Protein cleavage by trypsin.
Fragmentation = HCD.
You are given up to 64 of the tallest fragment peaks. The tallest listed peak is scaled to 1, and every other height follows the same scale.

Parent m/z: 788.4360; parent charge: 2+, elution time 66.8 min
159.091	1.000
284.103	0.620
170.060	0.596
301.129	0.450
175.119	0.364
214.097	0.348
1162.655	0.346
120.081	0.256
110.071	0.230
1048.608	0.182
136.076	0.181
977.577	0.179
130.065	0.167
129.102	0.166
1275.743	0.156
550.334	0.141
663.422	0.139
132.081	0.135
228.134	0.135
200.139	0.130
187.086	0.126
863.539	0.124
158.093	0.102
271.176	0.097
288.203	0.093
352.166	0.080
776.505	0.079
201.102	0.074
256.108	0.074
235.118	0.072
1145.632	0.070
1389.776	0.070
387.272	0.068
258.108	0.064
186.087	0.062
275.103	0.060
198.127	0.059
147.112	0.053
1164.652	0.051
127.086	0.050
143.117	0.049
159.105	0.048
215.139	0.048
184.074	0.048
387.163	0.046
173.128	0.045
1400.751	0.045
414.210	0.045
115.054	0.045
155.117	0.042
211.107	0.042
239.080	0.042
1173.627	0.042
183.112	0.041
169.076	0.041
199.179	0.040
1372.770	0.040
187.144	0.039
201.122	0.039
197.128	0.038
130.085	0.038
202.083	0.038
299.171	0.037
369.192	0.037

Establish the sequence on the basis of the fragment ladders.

The precursor at m/z 788.4360 with charge 2+ has a neutral mass of 1574.857 Da.

The y ions, taken from the C-terminus, build up from water plus a proton (19.018):
y1 175.119: +156.101 = R
y2 288.203: +113.084 = L/I
y3 387.272: +99.069 = V
y4 550.334: +163.062 = Y
y5 663.422: +113.088 = L/I
y6 776.505: +113.083 = L/I
y7 863.539: +87.034 = S
y8 977.577: +114.038 = N
y9 1048.608: +71.031 = A
y10 1162.655: +114.047 = N
y11 1275.743: +113.088 = L/I
y12 1389.776: +114.033 = N
The gap from the last y ion to the whole peptide (MH+) is 186.09, which corresponds to W

We read the b series from the N-terminus, starting from a proton (1.007):
b2 301.129: +300.122 = a gap that could be H + Y, or N + W
b3 414.210: +113.081 = L/I

The assignment is WNINANSLLYVIR, and calculation gives its mass as 1574.857 Da. The masses do not tell L from I, so that choice is not read from the ladders.

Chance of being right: 99%
Interpreted peaks: [(175.119, "y1+"), (288.203, "y2+"), (387.272, "y3+"), (550.334, "y4+"), (663.422, "y5+"), (776.505, "y6+"), (863.539, "y7+"), (977.577, "y8+"), (1048.608, "y9+"), (1162.655, "y10+"), (1275.743, "y11+"), (1389.776, "y12+"), (301.129, "b2+"), (414.210, "b3+"), (158.093, "y1-NH3+"), (271.176, "y2-NH3+"), (1145.632, "y10-NH3+"), (1372.770, "y12-NH3+"), (284.103, "b2-NH3+"), (173.128, "int SL-CO"), (183.112, "int SL-H2O"), (186.087, "int NA"), (200.139, "int NI-CO"), (201.122, "int SL"), (202.083, "int NS"), (228.134, "int NI"), (299.171, "int INA"), (387.163, "int NANS"), (136.076, "immonium Y"), (159.091, "immonium W")]